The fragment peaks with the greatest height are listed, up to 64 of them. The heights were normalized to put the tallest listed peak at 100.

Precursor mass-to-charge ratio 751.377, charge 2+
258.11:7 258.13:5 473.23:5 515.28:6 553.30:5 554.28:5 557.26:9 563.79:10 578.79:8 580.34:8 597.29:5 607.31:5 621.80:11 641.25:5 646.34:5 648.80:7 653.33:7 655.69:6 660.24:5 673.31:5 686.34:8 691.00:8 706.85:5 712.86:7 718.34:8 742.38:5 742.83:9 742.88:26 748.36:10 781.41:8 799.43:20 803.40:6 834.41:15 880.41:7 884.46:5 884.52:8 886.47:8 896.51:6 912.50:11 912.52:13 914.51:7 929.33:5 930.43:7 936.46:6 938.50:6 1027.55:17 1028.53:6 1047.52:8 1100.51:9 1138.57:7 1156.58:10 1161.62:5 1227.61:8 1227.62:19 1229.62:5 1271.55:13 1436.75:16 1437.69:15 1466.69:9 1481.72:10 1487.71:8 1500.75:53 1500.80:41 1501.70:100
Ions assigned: 686.34 (b6), 799.43 (b7 +L), 912.52 (b8 +L), 1027.55 (b9 +D), 1156.58 (b10 +E), 578.79 (b10 2+), 1227.62 (b11 +A), 706.85 (b13 2+ +QG), 258.11 (y3-NH3), 781.41 (b7-H2O), 1138.57 (b10-H2O)
What it could be:
* EAIRESLLDEAQGA: secure, 99%
Chemical formula: C62H104N18O25 | Intensity explained: 17% | Bonds covered: 7 of 13 | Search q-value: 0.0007 | Source protein: Delta-aminolevulinic acid dehydratase (hemB, P0ACB2) | Location: 228-241 | Precursor neutral mass: 1500.739 Da | Termini: one end was not made by the enzyme | Residues whose order the peaks leave open: E1-S6, Q12-G13

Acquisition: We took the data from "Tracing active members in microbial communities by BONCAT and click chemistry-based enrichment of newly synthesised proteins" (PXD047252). Species listed for the study: Saccharomyces cerevisiae and Escherichia coli str. K-12 substr. W3110. Sample details: extract: newly synthesised protein eluate (amino acid-blocked streptavidin beads). The proteins underwent trypsin digestion. Instrument for these spectra: Bruker Daltonics timsTOF series.